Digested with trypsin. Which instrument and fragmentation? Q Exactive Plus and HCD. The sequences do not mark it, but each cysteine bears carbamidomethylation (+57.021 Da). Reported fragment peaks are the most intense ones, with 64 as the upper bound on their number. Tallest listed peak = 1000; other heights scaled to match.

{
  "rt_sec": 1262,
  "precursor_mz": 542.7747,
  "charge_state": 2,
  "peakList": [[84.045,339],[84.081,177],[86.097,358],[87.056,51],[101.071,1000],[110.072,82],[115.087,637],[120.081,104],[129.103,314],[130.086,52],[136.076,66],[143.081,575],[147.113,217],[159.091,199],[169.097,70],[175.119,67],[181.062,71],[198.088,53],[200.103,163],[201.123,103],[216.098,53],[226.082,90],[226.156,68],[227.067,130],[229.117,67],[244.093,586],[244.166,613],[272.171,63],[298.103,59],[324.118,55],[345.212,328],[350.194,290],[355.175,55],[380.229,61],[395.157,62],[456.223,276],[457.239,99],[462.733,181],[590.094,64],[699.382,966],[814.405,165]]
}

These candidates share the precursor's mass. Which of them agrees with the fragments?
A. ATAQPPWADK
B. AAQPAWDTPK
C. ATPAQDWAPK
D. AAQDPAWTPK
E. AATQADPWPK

Option D: AAQDPAWTPK. Matching the b and y ions to the spectrum gives 1 for A, 5 for B, 2 for C, 7 for D and 3 for E.

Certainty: 0.99
Matched peaks:
m/z 147.113: y1
m/z 244.166: y2
m/z 345.212: y3
m/z 699.382: y6
m/z 350.194: y6^2+
m/z 814.405: y7
m/z 143.081: b2
m/z 129.103: y1-H2O
m/z 130.086: y1-NH3
m/z 226.156: y2-H2O
m/z 462.733: y8-H2O^2+
m/z 115.087: a2
m/z 169.097: int(PA)
m/z 200.103: int(AQ)
m/z 216.098: int(QD-CO)
m/z 244.093: int(QD)
m/z 355.175: int(PAW)
m/z 456.223: int(PAWT)
m/z 84.045: Imm-Q-NH3
m/z 84.081: Imm-K-NH3
m/z 101.071: Imm-Q
m/z 159.091: Imm-W